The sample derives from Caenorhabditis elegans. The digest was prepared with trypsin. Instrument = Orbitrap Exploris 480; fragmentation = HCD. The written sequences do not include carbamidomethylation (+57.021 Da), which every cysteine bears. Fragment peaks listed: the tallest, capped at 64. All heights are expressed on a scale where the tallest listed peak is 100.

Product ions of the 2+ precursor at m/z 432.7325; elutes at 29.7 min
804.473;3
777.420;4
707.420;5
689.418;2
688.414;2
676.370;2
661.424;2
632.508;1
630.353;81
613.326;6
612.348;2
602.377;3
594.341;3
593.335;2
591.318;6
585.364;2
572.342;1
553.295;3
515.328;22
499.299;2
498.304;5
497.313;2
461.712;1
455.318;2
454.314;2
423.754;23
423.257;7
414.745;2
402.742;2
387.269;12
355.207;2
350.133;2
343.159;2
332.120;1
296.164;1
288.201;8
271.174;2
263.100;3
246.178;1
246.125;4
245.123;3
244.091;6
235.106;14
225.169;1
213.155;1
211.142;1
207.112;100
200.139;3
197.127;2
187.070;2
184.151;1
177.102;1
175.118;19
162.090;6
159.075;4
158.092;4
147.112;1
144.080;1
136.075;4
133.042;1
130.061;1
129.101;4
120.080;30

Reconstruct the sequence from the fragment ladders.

In neutral form, the 2+ precursor at m/z 432.7325 has a mass of 863.450 Da.

y ions read from the C-terminal end; the starting point is water plus a proton (19.018):
y1 175.118: +156.100 = R
y2 288.201: +113.083 = L/I
y3 387.269: +99.068 = V
y4 515.328: +128.059 = Q
y5 630.353: +115.025 = D
y6 777.420: +147.067 = F
Interval from the last y ion to the full peptide (MH+): 87.04 = S

We read the b series from the N-terminus, starting from a proton (1.007):
b2 235.106: +234.099 = a gap consistent with A + Y, or F + S, or H + P
b3 350.133: +115.027 = D

The match is SFDQVLR (calculated mass 863.450 Da). The masses do not tell L from I, so that choice is not read from the ladders.

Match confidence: 99%
Peak annotations: y1 175.118, y2 288.201, y3 387.269, y4 515.328, y5 630.353, y6 777.420, b2 235.106, b3 350.133, y1-NH3 158.092, y2-NH3 271.174, y4-H2O 497.313, y4-NH3 498.304, y5-H2O 612.348, y5-NH3 613.326, b3-H2O 332.120, a2 207.112, int. DQ 244.091, int. FD 263.100, int. DQV 343.159, immonium F 120.080